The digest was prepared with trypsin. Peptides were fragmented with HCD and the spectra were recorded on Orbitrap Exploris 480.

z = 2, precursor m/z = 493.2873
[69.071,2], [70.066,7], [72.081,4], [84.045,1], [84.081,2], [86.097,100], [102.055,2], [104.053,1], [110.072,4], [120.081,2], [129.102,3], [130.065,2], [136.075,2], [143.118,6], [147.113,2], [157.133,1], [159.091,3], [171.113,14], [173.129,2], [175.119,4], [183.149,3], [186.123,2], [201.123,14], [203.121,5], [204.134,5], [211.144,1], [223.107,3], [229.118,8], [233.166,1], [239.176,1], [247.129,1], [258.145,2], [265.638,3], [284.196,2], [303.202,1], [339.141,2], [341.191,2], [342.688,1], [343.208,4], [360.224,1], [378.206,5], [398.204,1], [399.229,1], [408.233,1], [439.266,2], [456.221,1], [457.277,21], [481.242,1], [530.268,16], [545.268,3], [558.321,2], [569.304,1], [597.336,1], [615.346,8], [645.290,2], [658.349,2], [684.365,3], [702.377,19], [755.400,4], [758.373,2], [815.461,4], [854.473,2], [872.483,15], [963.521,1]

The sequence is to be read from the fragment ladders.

Neutral mass 984.560 Da (precursor m/z 493.2873, 2+).

y series, read from the C-terminus, beginning at water plus a proton (19.018):
y1 147.113: +128.095 = K
y2 204.134: +57.021 = G
y3 303.202: +99.068 = V
y4 360.224: +57.022 = G
y5 457.277: +97.053 = P
y6 558.321: +101.044 = T
y7 615.346: +57.025 = G
y8 702.377: +87.031 = S
y9 815.461: +113.084 = L/I
y10 872.483: +57.022 = G
Last y -> MH+ (whole peptide): 113.08 = L/I

b ions, from the N-terminus, starting at a proton (1.007):
b2 171.113: +170.106 = a gap, perhaps A + V, or G + L/I
b3 284.196: +113.083 = L/I

With a calculated mass of 984.560 Da, IGLSGTPGVGK is the matched peptide. The mass differences alone cannot distinguish L from I.

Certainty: high
Peak labels: 70.066 = imm. P, 72.081 = imm. V, 84.081 = imm. K-NH3, 86.097 = imm. L/I, 129.102 = y1-H2O, 143.118 = a2, 147.113 = y1, 171.113 = b2, 173.129 = internal-LS-CO, 186.123 = y2-H2O, 201.123 = internal-LS, 204.134 = y2, 258.145 = internal-GLS, 284.196 = b3, 303.202 = y3, 342.688 = y8-H2O++, 360.224 = y4, 399.229 = y9-H2O++, 408.233 = y9++, 457.277 = y5, 558.321 = y6, 597.336 = y7-H2O, 615.346 = y7, 684.365 = y8-H2O, 702.377 = y8, 815.461 = y9, 854.473 = y10-H2O, 872.483 = y10
Probable second peptide in the scan: MVPLSDPAR (2+, m/z 493.26): 175.119 = y1, 343.208 = y3, 545.268 = y5, 658.349 = y6, 755.400 = y7